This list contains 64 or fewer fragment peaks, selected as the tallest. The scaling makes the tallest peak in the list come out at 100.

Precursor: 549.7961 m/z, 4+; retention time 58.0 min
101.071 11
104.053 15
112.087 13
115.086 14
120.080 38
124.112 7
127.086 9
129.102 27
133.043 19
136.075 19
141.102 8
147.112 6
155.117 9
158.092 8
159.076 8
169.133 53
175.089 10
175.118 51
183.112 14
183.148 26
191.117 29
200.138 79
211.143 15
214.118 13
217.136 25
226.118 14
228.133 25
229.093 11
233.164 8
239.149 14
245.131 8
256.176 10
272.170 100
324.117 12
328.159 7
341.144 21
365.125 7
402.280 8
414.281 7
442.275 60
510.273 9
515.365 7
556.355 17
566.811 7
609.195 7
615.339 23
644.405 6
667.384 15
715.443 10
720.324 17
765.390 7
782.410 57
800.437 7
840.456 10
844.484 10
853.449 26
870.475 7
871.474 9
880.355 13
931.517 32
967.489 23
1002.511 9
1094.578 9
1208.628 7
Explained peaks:
  101.07 Q immonium
  104.05 M immonium
  112.09 R-NH3 immonium
  120.08 b2-NH3++
  158.09 y1-NH3
  175.12 y1
  239.15 b2-NH3
  256.18 b2
  341.14 int PQD
  414.28 a4
  442.28 b4
  510.27 y9++
  566.81 y10++
  615.34 y11++
  667.38 b6
  765.39 y14++
  782.41 b7
  800.44 y7-NH3
  853.45 b8
  871.47 y8-NH3
  967.49 b9
  1002.51 y9-NH3
Call: VRVSPQDANPLMANGTLTRR 90%
Mass error: -1.8 ppm; Intensity explained: 37%; Cleavages seen: 9 of 19; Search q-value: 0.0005; Protein match: Catenin delta-1 (CTNND1, O60716); Position in protein: 44-63; Protein's organism: Homo sapiens

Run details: The analysed material came from Homo sapiens. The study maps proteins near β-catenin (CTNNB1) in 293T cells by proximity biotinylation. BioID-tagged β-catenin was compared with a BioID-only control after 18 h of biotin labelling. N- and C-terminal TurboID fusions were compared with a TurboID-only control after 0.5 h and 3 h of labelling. Recorded for this sample: strain: HEK293T; material: cells, streptavidin pull-down of biotinylated proteins; treatment: biotin; dose: 500 µM biotin; time: 3 h biotin labelling; medium: DMEM with 10% fetal bovine serum. Digestion of the proteins employed trypsin. The mass spectrometer used was LTQ Orbitrap Velos, with HCD as the fragmentation method.